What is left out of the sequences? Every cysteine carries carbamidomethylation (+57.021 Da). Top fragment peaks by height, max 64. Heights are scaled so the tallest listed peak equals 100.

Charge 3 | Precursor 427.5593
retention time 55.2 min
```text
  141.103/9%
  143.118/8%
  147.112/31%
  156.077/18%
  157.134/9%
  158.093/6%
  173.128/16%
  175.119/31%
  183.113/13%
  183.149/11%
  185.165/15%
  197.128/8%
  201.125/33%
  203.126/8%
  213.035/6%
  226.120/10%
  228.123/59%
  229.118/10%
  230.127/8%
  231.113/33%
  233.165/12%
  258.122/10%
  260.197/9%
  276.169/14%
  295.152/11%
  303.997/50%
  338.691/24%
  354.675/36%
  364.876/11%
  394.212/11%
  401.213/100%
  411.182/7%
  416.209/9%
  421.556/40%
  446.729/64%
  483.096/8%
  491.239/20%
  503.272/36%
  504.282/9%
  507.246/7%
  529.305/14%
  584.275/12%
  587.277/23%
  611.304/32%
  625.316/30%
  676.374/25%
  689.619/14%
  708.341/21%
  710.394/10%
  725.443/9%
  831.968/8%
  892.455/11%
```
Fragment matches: y1 at 175.119, y3 at 401.213, y4 at 529.305, y5 at 676.374, y5^2+ at 338.691, y7 at 892.455, y7^2+ at 446.729, y8^2+ at 503.272, y1-NH3 at 158.093, y6-H2O^2+ at 394.212, b2-H2O at 258.122, b5-H2O at 587.277, p-H2O^3+ at 421.556
Peptide: QFLSEFKPER
Chance of being right: 0.99
Mods: none
Molecular formula: C59H89N15O17
Bonds covered: 6 of 9
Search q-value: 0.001
Source protein: Rho GTPase-activating protein 36 (ARHGAP36, A7MB27)
Position in protein: 57-66

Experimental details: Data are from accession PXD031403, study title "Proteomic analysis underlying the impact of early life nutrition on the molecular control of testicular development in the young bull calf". The sample under study is from Bos taurus. Enzymatic digestion was performed using trypsin. Setup: Q Exactive, HCD.